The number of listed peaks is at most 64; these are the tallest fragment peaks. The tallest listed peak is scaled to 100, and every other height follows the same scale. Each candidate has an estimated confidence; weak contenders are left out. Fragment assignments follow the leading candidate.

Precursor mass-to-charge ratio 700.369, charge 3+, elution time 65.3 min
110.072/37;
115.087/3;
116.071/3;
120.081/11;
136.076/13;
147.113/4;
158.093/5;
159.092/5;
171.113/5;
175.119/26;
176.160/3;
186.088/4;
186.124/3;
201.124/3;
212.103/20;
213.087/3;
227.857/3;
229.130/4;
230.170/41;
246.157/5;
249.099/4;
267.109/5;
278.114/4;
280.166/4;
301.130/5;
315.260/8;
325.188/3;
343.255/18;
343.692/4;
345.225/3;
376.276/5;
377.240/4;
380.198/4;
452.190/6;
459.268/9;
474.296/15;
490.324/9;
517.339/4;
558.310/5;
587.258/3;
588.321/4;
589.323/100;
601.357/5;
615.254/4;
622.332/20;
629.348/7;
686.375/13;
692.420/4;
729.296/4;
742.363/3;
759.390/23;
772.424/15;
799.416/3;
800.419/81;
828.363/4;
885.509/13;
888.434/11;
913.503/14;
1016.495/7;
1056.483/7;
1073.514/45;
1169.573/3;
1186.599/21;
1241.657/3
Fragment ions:
y1	175.119
y2	246.157
y3	345.225
y4	459.268
y5	622.332
y6	759.390
y6++	380.198
y7	888.434
y8	1016.495
y9	1073.514
y10	1186.599
b1	343.255
b2	474.296
b3	589.323
b4	686.375
b5	800.419
b6	913.503
y1-NH3	158.093
y2-NH3	229.130
y6-NH3	742.363
y9-NH3	1056.483
y10-NH3	1169.573
a1	315.260
a5	772.424
a6	885.509
internal IG	171.113
internal GQ	186.088
internal PN	212.103
internal DP	213.087
internal EH-H2O	249.099
internal EH	267.109
internal YN	278.114
internal HY	301.130
internal PNI	325.188
internal GQEH	452.190
immonium H	110.072
immonium Y	136.076
intact tag	230.170
Sequences that fit:
1. (tmt)-IMDPNIIGQEHYNVAR (confidence 0.99)
Modified residues: a TMT 6/10/11-plex tag on the N-terminus | Monoisotopic mass: 2098.0832 Da | Matched intensity: 85% | Backbone bonds with an ion: 15 of 15 | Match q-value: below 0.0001 | Observed mass: 2098.085 Da | Order not fixed by the main ion series: none

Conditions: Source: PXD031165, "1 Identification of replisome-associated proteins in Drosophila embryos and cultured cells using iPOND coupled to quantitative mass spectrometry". Species of origin: Drosophila melanogaster. Sample details: extract: iPOND streptavidin pull-down of EdU-labelled nascent chromatin; multiplexed conditions: EdU pulse and thymidine chase replicates. Proteolytic enzyme: trypsin. Fragmentation = HCD.